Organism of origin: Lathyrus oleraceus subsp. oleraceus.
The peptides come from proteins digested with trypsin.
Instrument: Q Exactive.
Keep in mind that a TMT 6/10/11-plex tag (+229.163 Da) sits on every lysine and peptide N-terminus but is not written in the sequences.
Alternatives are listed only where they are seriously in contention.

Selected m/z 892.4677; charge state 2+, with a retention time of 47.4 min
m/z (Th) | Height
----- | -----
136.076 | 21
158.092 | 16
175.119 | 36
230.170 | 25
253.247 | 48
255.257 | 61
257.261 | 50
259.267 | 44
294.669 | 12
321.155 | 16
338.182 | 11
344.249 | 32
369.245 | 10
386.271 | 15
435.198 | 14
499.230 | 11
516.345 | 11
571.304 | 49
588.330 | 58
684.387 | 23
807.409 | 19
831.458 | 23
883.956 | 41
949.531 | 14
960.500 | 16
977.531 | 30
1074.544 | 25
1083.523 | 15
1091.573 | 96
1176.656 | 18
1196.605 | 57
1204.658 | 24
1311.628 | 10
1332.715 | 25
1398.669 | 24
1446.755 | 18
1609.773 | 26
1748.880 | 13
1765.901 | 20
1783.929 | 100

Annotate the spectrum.
136.08 = Imm-Y | 158.09 = y1-NH3 | 175.12 = y1 | 230.17 = intact tag | 321.16 = y2-NH3 | 338.18 = y2 | 386.27 = b1 | 435.20 = y3-NH3 | 571.30 = b3-NH3 | 588.33 = b3 | 684.39 = b4-NH3 | 807.41 = y6 | 831.46 = b5-NH3 | 883.96 = parent-NH3^2+ | 949.53 = a6 | 960.50 = b6-NH3 | 977.53 = b6 | 1074.54 = b7-NH3 | 1083.52 = y8 | 1091.57 = b7 | 1176.66 = a8 | 1196.61 = y9 | 1204.66 = b8 | 1311.63 = y10 | 1332.72 = b9 | 1398.67 = y11 | 1446.76 = b10 | 1783.93 = parent

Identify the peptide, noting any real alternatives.
1. RSDLFENLQNYR, probability 99%

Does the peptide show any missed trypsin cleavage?
1, after R1.

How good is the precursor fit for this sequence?
Error -0.4 ppm vs. calculated m/z 892.4681.